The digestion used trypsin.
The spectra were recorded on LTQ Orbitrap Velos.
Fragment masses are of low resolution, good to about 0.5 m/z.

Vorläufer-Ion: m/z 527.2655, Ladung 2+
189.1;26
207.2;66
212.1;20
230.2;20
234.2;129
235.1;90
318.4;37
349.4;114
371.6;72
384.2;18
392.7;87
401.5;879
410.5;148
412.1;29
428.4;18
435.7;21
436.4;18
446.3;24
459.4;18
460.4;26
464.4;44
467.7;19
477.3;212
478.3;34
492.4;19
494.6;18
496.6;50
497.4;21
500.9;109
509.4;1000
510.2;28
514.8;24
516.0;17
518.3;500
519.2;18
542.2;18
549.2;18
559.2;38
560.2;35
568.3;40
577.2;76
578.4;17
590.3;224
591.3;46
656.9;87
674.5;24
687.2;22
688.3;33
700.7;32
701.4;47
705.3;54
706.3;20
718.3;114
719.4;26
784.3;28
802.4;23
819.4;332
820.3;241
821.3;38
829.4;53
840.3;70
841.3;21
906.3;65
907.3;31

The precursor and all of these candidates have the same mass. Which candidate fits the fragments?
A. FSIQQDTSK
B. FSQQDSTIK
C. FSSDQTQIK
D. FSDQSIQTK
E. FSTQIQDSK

Final answer: E, FSTQIQDSK. Totals of matched b and y ions: 10 for A, 5 for B, 5 for C, 6 for D and 13 for E.

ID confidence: 99%
Ion assignments: {"a2": 207.2, "y2": 234.2, "y7++": 410.5, "y4": 477.3, "y4 13C": 478.3, "precursor-H2O++": 518.3, "b5-H2O": 559.2, "b5": 577.2, "b5 13C": 578.4, "y5": 590.3, "y5 13C": 591.3, "b6-NH3": 688.3, "y6-NH3": 701.4, "b6": 705.3, "b6 13C": 706.3, "y6": 718.3, "y6 13C": 719.4, "y7": 819.4, "b8": 907.3}